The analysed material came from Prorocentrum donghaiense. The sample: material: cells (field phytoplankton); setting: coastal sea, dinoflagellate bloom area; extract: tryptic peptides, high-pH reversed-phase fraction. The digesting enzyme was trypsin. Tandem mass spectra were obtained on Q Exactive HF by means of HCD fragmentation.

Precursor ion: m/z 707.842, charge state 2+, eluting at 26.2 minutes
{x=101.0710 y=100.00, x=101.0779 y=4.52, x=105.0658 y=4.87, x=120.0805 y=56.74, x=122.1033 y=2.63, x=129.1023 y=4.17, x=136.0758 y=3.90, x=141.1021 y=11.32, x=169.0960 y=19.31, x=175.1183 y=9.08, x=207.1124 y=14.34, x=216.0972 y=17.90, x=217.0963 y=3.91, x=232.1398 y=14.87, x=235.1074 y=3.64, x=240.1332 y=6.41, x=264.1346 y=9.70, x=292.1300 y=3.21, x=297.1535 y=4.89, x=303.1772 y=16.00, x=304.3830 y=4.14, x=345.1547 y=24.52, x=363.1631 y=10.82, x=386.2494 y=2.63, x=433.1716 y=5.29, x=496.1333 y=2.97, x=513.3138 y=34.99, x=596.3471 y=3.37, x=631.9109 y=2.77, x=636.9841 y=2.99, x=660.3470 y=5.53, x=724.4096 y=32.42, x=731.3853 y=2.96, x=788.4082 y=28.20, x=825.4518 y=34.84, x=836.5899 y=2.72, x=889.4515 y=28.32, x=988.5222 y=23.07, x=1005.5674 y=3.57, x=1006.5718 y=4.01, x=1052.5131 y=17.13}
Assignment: FSQYTGAM[+15.9949]PLAGR, very high, 99%
PTMs: oxidation on M8 | Chemical formula: C62H95N17O19S | Calculated monoisotopic mass: 1413.6711 Da | Matched intensity: 85% | Backbone bonds with an ion: 10 of 12 | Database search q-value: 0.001 | Measured neutral mass: 1413.669 Da | Order taken from the database: F1-S2, P9-L10
Annotated peaks:
101.0710: imm(Q)
120.0805: imm(F)
136.0758: imm(Y)
175.1183: y1
207.1124: a2
216.0972: SQ internal
217.0963: b2-18
232.1398: y2
235.1074: b2
264.1346: QY-28 internal
292.1300: QY internal
303.1772: y3
345.1547: b3-18
363.1631: b3
513.3138: y5
596.3471: y6-64
660.3470: y6
724.4096: y8-64
731.3853: y7
788.4082: y8
825.4518: y9-64
889.4515: y9
988.5222: y10-64
1052.5131: y10